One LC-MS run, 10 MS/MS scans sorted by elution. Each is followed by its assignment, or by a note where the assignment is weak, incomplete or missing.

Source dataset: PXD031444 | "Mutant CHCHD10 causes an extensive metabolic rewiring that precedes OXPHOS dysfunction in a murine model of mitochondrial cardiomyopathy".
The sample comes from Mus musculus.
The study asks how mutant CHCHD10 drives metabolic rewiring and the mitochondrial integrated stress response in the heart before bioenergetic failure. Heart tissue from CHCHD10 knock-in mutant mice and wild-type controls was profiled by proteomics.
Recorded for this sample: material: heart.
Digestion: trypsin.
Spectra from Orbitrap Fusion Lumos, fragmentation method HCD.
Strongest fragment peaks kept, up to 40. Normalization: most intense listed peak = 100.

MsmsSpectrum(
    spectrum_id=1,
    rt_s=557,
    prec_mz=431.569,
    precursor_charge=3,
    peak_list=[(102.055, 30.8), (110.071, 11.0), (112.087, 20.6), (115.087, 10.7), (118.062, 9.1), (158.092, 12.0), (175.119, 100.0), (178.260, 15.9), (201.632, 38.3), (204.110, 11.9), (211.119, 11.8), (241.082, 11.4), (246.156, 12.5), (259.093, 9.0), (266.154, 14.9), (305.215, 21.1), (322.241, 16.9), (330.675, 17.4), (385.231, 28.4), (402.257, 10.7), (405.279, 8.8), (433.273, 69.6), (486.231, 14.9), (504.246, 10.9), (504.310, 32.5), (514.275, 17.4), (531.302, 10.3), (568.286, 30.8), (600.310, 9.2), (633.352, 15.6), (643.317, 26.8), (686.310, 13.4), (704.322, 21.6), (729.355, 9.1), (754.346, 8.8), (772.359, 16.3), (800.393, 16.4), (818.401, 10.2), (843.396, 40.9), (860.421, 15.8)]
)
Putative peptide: [TMTpro]-QAEEEARR (confident, 99%)
Modifications: a TMTpro tag on the N-terminus
Explained peaks: [(175.119, "y1"), (402.257, "y3"), (201.632, "y3²⁺"), (531.302, "y4"), (266.154, "y4²⁺"), (330.675, "y5²⁺"), (860.421, "y7"), (433.273, "b1"), (504.310, "b2"), (633.352, "b3"), (158.092, "y1-NH3"), (385.231, "y3-NH3"), (514.275, "y4-NH3"), (643.317, "y5-NH3"), (772.359, "y6-NH3"), (843.396, "y7-NH3"), (405.279, "a1"), (241.082, "internal EE-H2O"), (259.093, "internal EE"), (486.231, "internal EEAR"), (102.055, "imm(E)"), (112.087, "imm(R-NH3)"), (305.215, "intact tag")]

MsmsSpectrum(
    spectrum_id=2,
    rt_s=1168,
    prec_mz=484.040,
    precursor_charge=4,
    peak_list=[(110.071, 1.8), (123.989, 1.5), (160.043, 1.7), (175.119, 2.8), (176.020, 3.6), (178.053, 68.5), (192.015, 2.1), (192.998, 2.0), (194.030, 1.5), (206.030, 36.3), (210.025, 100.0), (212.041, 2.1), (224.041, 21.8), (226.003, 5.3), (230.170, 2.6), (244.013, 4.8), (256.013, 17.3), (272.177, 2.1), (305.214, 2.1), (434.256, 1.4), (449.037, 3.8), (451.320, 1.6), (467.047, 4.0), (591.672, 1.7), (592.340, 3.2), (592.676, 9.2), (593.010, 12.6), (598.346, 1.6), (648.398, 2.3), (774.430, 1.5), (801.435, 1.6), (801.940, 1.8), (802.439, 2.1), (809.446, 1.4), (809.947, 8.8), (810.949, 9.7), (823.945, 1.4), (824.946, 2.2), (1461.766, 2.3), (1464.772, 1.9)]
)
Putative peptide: [TMTpro]-AK[TMTpro]EEEMK[TMTpro]R (fairly confident, 90%)
Modifications: a TMTpro tag on the N-terminus, a TMTpro tag on K2 and a TMTpro tag on K7
Explained peaks: [(175.119, "y1"), (434.256, "y4²⁺"), (598.346, "b5²⁺"), (305.214, "intact tag")]

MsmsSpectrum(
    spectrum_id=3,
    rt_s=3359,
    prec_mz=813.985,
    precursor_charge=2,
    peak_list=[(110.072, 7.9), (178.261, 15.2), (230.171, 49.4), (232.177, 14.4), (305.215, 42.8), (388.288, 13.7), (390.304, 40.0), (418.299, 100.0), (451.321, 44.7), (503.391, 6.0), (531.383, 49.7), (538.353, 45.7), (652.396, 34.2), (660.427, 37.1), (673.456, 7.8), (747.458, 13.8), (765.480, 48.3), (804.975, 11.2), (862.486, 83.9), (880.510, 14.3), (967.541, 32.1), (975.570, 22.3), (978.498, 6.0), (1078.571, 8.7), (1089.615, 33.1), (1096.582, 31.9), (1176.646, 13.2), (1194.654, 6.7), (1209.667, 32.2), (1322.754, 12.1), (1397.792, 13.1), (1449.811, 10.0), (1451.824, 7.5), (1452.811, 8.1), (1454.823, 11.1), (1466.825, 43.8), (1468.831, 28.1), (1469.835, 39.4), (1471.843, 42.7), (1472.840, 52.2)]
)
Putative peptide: [TMTpro]-LIESDLNSK[TMTpro] (confident, 99%)
Modifications: a TMTpro tag on the N-terminus and a TMTpro tag on K9
Explained peaks: [(451.321, "y1"), (538.353, "y2"), (652.396, "y3"), (765.480, "y4"), (880.510, "y5"), (967.541, "y6"), (1096.582, "y7"), (1209.667, "y8"), (418.299, "b1"), (531.383, "b2"), (660.427, "b3"), (747.458, "b4"), (862.486, "b5"), (975.570, "b6"), (1089.615, "b7"), (1176.646, "b8"), (1078.571, "y7-H2O"), (390.304, "a1"), (503.391, "a2"), (804.975, "parent-H2O²⁺"), (305.215, "intact tag")]

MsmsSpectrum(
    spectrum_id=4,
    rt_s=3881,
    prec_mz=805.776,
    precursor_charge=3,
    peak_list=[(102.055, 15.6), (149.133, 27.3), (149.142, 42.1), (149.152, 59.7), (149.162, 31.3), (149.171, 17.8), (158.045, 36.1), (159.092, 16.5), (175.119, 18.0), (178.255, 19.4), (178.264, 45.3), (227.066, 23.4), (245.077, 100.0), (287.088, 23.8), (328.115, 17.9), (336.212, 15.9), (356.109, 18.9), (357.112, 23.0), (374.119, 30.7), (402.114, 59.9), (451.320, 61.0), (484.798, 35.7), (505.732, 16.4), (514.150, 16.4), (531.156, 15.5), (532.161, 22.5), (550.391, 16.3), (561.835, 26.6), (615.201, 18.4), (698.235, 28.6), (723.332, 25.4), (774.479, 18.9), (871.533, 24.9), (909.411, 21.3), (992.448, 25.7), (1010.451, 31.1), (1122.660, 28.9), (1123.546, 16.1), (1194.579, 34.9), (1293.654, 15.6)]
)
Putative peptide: [TMTpro]-C[Carbamidomethyl]EEWTIAVPGPPHSVK[TMTpro] (confident, 99%)
Modifications: a TMTpro tag on the N-terminus, carbamidomethylation on C1 and a TMTpro tag on K16
Explained peaks: [(451.320, "y1"), (550.391, "y2"), (774.479, "y4"), (871.533, "y5"), (484.798, "y6²⁺"), (1122.660, "y8"), (561.835, "y8²⁺"), (723.332, "b3"), (909.411, "b4"), (1010.451, "b5"), (1123.546, "b6"), (1194.579, "b7"), (1293.654, "b8"), (992.448, "b5-H2O"), (102.055, "imm(E)"), (159.092, "imm(W)")]

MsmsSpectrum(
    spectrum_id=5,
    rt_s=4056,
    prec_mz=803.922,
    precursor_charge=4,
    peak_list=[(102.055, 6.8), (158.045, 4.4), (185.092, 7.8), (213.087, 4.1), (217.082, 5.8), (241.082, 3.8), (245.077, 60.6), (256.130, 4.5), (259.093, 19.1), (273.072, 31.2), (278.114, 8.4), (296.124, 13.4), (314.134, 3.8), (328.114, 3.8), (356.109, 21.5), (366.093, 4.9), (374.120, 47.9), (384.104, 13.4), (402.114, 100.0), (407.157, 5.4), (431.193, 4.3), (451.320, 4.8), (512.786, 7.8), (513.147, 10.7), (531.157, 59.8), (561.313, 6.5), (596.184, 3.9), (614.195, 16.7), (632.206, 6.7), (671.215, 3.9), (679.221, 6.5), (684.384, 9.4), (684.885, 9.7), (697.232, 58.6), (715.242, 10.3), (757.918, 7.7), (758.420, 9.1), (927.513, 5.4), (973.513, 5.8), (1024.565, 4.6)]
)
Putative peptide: [TMTpro]-VRAEPTPSPQFPFADM[Oxidation]PPPDTYK[TMTpro] (fairly confident, 90%)
Modifications: a TMTpro tag on the N-terminus, oxidation on M16 and a TMTpro tag on K23
Explained peaks: [(451.320, "y1"), (927.513, "y5"), (1024.565, "y6"), (512.786, "y6²⁺"), (561.313, "y7²⁺"), (684.384, "b10²⁺"), (757.918, "b11²⁺"), (102.055, "imm(E)"), (684.885, "b10²⁺+i"), (758.420, "b11²⁺+i")]

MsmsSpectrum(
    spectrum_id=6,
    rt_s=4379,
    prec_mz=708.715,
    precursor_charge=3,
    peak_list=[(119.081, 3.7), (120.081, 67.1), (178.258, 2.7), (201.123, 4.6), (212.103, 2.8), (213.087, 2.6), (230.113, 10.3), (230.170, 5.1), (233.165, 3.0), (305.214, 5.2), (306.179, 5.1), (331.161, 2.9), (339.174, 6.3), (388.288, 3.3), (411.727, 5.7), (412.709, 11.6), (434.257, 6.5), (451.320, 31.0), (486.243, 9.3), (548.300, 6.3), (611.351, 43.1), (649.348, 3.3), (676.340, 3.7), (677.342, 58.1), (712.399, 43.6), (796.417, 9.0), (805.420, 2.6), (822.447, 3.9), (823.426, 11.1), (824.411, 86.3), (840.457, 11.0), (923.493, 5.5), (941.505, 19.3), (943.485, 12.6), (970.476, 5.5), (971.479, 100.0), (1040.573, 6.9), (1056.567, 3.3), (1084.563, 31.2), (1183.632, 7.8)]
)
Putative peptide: [TMTpro]-ENEFFIVTQTC[Carbamidomethyl]K[TMTpro] (confident, 99%)
Modifications: a TMTpro tag on the N-terminus, carbamidomethylation on C11 and a TMTpro tag on K12
Explained peaks: [(451.320, "y1"), (611.351, "y2"), (306.179, "y2²⁺"), (712.399, "y3"), (840.457, "y4"), (941.505, "y5"), (1040.573, "y6"), (434.257, "b1"), (548.300, "b2"), (677.342, "b3"), (824.411, "b4"), (971.479, "b5"), (1084.563, "b6"), (1183.632, "b7"), (822.447, "y4-H2O"), (823.426, "y4-NH3"), (411.727, "y4-H2O²⁺"), (923.493, "y5-H2O"), (649.348, "a3"), (796.417, "a4"), (943.485, "a5"), (1056.567, "a6"), (201.123, "internal VT"), (212.103, "internal TQ-H2O"), (230.113, "internal TQ"), (331.161, "internal TQT"), (120.081, "imm(F)"), (305.214, "intact tag")]

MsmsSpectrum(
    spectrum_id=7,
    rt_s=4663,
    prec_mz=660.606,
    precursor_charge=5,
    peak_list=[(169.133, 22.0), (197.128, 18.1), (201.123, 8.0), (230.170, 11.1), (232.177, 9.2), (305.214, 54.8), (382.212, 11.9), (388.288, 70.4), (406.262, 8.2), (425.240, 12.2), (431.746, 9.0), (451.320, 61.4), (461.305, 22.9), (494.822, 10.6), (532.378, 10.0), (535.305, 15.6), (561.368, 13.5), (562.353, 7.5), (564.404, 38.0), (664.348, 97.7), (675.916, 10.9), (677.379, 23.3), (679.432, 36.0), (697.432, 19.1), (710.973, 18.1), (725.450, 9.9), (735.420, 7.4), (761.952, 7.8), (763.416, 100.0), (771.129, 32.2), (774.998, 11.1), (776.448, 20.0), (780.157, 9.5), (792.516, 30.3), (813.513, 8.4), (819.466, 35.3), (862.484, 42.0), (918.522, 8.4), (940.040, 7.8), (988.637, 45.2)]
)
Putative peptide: [TMTpro]-TEEVVVK[TMTpro]EDLQK[TMTpro]PVLDLK[TMTpro] (confident, 99%)
Modifications: a TMTpro tag on the N-terminus, a TMTpro tag on K7, a TMTpro tag on K12 and a TMTpro tag on K18
Explained peaks: [(451.320, "y1"), (564.404, "y2"), (679.432, "y3"), (792.516, "y4"), (988.637, "y6"), (494.822, "y6²⁺"), (710.973, "y7²⁺"), (774.998, "y8²⁺"), (780.157, "y12³⁺"), (406.262, "b1"), (535.305, "b2"), (664.348, "b3"), (763.416, "b4"), (862.484, "b5"), (697.432, "b7²⁺"), (761.952, "b8²⁺"), (819.466, "b9²⁺"), (940.040, "b11²⁺"), (771.129, "b12³⁺"), (735.420, "a4"), (169.133, "internal PV-CO"), (197.128, "internal PV"), (425.240, "internal PVLD"), (532.378, "internal VK[TMTpro]"), (561.368, "internal QK[TMTpro]"), (562.353, "internal K[TMTpro]E"), (677.379, "internal K[TMTpro]ED"), (776.448, "internal VK[TMTpro]ED"), (305.214, "intact tag")]

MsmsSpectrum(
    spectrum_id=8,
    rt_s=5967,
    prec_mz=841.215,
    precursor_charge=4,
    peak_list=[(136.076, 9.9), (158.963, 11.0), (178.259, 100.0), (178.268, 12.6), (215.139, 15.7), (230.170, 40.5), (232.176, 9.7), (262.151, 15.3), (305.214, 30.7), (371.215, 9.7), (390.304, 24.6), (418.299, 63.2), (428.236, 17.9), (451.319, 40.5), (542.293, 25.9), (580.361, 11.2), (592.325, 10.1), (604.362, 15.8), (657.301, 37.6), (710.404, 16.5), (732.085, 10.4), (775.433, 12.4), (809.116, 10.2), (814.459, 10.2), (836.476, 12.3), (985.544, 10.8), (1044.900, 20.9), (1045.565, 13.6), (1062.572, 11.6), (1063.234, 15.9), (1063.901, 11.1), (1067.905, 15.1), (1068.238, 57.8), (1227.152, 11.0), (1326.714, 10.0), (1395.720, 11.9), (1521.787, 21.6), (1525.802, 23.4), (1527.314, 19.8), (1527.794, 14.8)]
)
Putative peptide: [TMTpro]-IYESIEEAK[TMTpro]SEAMK[TMTpro]EMEK[TMTpro] (fairly confident, 90%)
Modifications: a TMTpro tag on the N-terminus, a TMTpro tag on K9, a TMTpro tag on K14 and a TMTpro tag on K18
Explained peaks: [(451.319, "y1"), (580.361, "y2"), (732.085, "y11³⁺"), (1326.714, "y15²⁺"), (418.299, "b1"), (710.404, "b3"), (836.476, "b9²⁺"), (390.304, "a1"), (136.076, "imm(Y)"), (305.214, "intact tag")]

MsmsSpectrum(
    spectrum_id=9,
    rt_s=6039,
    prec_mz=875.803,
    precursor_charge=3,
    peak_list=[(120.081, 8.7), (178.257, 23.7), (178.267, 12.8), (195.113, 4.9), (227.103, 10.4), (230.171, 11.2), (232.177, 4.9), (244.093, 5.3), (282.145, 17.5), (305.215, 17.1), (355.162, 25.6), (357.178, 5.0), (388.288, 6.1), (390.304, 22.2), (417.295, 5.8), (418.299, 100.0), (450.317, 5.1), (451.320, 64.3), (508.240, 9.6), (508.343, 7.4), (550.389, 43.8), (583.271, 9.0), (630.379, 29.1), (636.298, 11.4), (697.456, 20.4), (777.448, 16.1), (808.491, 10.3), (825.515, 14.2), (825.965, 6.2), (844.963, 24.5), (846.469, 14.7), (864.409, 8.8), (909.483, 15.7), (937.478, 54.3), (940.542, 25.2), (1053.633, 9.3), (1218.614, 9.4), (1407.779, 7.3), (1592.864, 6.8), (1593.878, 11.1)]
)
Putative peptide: [TMTpro]-IPDFC[Carbamidomethyl]PPSPEQIDQFVK[TMTpro] (confident, 99%)
Modifications: a TMTpro tag on the N-terminus, carbamidomethylation on C5 and a TMTpro tag on K17
Explained peaks: [(451.320, "y1"), (550.389, "y2"), (697.456, "y3"), (825.515, "y4"), (940.542, "y5"), (1053.633, "y6"), (1407.779, "y9"), (844.963, "y12²⁺"), (418.299, "b1"), (630.379, "b3"), (777.448, "b4"), (937.478, "b5"), (1218.614, "b8"), (808.491, "y4-NH3"), (390.304, "a1"), (909.483, "a5"), (195.113, "internal PP"), (227.103, "internal PE"), (244.093, "internal DQ"), (282.145, "internal PPS"), (355.162, "internal PEQ"), (357.178, "internal QID"), (508.240, "internal PPSPE"), (583.271, "internal PEQID"), (636.298, "internal PPSPEQ"), (120.081, "imm(F)"), (305.215, "intact tag")]

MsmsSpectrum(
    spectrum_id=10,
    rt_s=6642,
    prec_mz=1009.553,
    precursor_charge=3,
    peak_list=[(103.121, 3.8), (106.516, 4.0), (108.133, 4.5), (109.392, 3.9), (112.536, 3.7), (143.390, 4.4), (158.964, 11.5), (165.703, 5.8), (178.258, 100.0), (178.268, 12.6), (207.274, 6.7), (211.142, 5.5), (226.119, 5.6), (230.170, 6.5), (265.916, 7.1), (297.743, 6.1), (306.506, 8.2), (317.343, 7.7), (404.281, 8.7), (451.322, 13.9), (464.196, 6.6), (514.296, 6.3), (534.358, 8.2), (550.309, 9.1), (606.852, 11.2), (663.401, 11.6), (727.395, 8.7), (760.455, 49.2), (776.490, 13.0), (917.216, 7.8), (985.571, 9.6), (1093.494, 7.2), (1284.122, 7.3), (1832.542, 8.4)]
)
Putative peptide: [TMTpro]-VLAGDPQNISDVDAFNLLLEM[Oxidation]K[TMTpro] (tentative, 60%) or other (tentative, 40%)
Explained peaks: [(451.322, "y1"), (727.395, "y3"), (404.281, "b1"), (760.455, "b5"), (985.571, "b7"), (534.358, "y2-CH4SO"), (663.401, "y3-CH4SO"), (776.490, "y4-CH4SO")]